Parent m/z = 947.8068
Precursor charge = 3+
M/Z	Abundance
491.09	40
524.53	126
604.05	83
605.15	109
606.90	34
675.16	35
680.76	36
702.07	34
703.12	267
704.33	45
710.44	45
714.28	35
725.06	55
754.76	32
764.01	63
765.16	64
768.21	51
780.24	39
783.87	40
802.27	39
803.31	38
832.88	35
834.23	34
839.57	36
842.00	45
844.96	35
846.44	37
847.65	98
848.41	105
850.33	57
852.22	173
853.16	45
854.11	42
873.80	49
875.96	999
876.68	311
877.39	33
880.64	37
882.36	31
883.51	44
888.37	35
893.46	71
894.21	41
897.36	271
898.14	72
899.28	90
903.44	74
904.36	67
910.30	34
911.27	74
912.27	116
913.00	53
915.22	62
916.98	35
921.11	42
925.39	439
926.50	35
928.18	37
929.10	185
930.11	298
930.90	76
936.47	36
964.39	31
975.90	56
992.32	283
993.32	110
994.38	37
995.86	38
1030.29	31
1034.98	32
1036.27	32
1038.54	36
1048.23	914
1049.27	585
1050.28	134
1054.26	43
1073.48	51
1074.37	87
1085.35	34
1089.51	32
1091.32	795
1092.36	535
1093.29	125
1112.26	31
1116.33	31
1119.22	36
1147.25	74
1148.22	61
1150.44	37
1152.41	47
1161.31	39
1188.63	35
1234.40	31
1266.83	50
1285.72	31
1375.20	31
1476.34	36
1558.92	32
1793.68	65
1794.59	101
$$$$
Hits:
* IQPPTNELVVPYDDLVPVSEDSSEAK | 90%
Modifications: none
Formula: C125H197N29O46
Theoretical neutral mass: 2840.3967 Da
Precursor error: +0.6 ppm
Intensity explained: 55%
Residues the ladder does not order: I1-E7, L8-V9, P11-L15, P17-V18, E20-K26
Fragment ions:
  875.96 y16 2+
  1048.23 y10
  1091.32 b10
  1049.27 y10 13C
  1092.36 b10 13C
  925.39 y17 2+
  992.32 b9
  897.36 b16 2+
  852.22 y8
  524.53 y10 2+
  993.32 b9 13C
  848.41 b15 2+
  1074.37 b10-NH3
  1147.25 y11
  1793.68 b16
  765.16 y7
  1148.22 y11 13C
  1073.48 b10-H2O
  853.16 y8 13C
  780.24 b7
  834.23 y8-H2O

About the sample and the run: Sample from Ceratopteris richardii. Sample details: run type: fraction series; material: frond extract; extract: native extract, size exclusion chromatography. The digest was prepared with trypsin. Analysis was carried out on Orbitrap Fusion. Expect fragment mass errors of up to 0.5 m/z.